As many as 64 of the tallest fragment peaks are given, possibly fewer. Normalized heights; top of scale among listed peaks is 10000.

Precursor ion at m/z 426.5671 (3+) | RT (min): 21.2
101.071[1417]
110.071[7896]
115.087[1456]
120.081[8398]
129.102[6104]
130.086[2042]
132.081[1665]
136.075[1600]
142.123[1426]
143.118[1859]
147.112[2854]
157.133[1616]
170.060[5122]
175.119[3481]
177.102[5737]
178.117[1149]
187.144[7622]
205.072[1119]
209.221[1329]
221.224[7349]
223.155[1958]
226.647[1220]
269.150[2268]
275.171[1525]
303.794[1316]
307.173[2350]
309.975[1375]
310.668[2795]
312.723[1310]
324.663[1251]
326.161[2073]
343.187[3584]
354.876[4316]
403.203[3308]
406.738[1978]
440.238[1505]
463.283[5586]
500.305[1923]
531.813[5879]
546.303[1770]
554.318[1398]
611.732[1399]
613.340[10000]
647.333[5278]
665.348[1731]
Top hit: WRPPQPINNR
Confidence in the match: 99%
Mods: none | Formula: C57H88N20O14 | Calculated mass: 1276.6789 Da | Precursor error: +0.5 ppm | Explained intensity: 29% | Cleavages seen: 7 of 9 | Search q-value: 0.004 | From protein: Carbonic anhydrase 3 (CA3, P07451) | Location: 244-253 | Neutral mass: 1276.679 Da | Specificity: one end was not made by the enzyme
Ion assignments: immonium Q = 101.071 | y1 = 175.119 | b4(2+) = 269.150 | y5(2+) = 307.173 | b5-17(2+) = 324.663 | b2-17 = 326.161 | b2 = 343.187 | y3 = 403.203 | b3 = 440.238 | y9(2+) = 546.303 | y5 = 613.340 | b5-18 = 647.333 | b5 = 665.348

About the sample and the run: Source organism: Homo sapiens. Sample conditions: material: lung tissue, laser capture microdissected; clinical group: idiopathic pulmonary fibrosis. The digesting enzyme was trypsin. Acquisition: HCD on Q Exactive HF.